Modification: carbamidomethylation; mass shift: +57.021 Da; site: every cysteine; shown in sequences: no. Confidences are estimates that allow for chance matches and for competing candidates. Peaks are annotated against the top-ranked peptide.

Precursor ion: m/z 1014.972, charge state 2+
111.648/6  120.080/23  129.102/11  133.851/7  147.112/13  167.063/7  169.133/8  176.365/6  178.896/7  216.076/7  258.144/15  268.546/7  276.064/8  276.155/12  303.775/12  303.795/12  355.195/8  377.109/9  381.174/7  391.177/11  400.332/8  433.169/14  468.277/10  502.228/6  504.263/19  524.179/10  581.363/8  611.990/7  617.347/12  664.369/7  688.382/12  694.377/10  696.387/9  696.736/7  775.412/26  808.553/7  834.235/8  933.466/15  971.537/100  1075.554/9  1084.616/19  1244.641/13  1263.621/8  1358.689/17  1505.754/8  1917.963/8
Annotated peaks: 147.112 is y1 | 276.155 is y2 | 391.177 is y3 | 504.263 is y4 | 617.347 is y5 | 688.382 is y6 | 775.412 is y7 | 971.537 is y9 | 1084.616 is y10 | 1244.641 is y11 | 1358.689 is y12 | 1505.754 is y13 | 524.179 is b4 | 129.102 is y1-H2O | 258.144 is y2-H2O | 276.064 is internal-DC | 355.195 is internal-PVSA | 377.109 is internal-TDC | 468.277 is internal-PVSAI | 581.363 is internal-PVSAIL | 120.080 is imm. F
Best hit: FTDCFNCLPVSAILDEK
Est. probability: 99%
Could also be: -
Modifications: only the fixed ones
Intensity explained: 64%
Bonds covered: 12 of 16
Protein match: Serine/threonine-protein phosphatase (LOC116287876, A0A6P8HCM8)
Peptide ends: one end was not made by the enzyme
Order not fixed by the main ion series: F1-C4, P9-V10

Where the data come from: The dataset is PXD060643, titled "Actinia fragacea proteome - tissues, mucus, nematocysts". The sample was taken from Actinia fragacea. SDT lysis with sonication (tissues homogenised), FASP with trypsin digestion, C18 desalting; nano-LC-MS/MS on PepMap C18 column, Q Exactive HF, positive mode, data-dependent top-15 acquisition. Recorded for this sample: extract: SDT buffer protein extract, trypsin digest. Digested with trypsin. How were the spectra acquired? On Q Exactive HF, using HCD.